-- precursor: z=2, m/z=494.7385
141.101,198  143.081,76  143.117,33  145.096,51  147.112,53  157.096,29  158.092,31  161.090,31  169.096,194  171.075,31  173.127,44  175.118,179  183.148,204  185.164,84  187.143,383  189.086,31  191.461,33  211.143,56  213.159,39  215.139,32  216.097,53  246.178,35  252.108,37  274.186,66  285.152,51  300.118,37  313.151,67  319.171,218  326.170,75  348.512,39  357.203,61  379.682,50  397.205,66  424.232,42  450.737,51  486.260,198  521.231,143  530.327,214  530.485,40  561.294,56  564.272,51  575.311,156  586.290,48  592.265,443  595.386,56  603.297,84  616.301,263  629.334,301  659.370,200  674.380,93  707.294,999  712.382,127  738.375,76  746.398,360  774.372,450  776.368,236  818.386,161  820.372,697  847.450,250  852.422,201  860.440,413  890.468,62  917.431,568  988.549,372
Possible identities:
#1 APLDASDSGR	0.99
PTMs: none | Molecular formula: C39H65N13O17 | Calculated mass: 987.4621 Da | Matched intensity: 38% | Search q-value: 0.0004 | Measured neutral mass: 987.462 Da
Assignments: a2 141.101, y1-17 158.092, b2 169.096, y1 175.118, y5-18(2+) 252.108, y3 319.171, internal PLD 326.170, b4 397.205, y5 521.231, y6 592.265, y7 707.294, y8 820.372, y9 917.431

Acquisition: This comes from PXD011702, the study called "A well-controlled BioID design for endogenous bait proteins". Sample: Homo sapiens. Conditions of this sample: strain: HCT116; material: cells; treatment: doxorubicin and biotin; dose: doxorubicin 1 µM; biotin 50 µM; time: 24 h; medium: McCoy's 5A with dialyzed FBS; extract: streptavidin enrichment of biotinylated proteins. Proteins were proteolysed with trypsin. Measured on Q Exactive. Note that fragments of known charge are reported as if singly charged.